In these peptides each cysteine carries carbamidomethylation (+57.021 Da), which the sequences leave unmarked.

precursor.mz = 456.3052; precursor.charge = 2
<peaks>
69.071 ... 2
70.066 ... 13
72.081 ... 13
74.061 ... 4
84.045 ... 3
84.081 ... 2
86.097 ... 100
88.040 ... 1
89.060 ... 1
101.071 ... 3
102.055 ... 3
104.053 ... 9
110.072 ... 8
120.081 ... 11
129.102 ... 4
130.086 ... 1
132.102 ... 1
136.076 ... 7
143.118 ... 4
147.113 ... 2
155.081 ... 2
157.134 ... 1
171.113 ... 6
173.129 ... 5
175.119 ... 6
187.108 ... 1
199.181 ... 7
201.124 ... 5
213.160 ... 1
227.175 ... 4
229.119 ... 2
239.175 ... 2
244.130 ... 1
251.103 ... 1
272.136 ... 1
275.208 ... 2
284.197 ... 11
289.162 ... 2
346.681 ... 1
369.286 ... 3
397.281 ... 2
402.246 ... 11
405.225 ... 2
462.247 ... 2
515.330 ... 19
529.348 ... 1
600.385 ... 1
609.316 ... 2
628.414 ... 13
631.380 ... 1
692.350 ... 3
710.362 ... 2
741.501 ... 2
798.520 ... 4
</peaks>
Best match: LGLLILNR
Est. probability: 0.99
Theoretical neutral mass: 910.5964 Da; Mass error: -0.6 ppm; Matched intensity: 61%; Bonds covered: 7 of 7; Precursor neutral mass: 910.596 Da; Termini: one end was not made by the enzyme; Order not shown by the fragments: none
Peak labels: 86.097 (immonium L/I), 143.118 (a2), 171.113 (b2), 175.119 (y1), 199.181 (int(LL-CO)), 227.175 (int(LL)), 272.136 (y2-NH3), 284.197 (b3), 289.162 (y2), 369.286 (a4), 397.281 (b4), 402.246 (y3), 515.330 (y4), 628.414 (y5), 741.501 (y6), 798.520 (y7)

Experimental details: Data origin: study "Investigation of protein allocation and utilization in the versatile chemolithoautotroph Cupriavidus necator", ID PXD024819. The sample comes from Cupriavidus necator H16. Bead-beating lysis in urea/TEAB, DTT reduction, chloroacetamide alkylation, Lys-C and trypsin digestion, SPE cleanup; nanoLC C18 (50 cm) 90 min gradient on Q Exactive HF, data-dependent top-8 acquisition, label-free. Sample details: strain: H16 (DSM 428); genome: GCA_000009285.2; material: whole cells; setting: chemostat steady state; medium: minimal medium, ammonium limitation (fructose carbon source); dilution rate: 0.20 per hour. Digestion enzyme: trypsin. Instrument and fragmentation method: Q Exactive HF, HCD.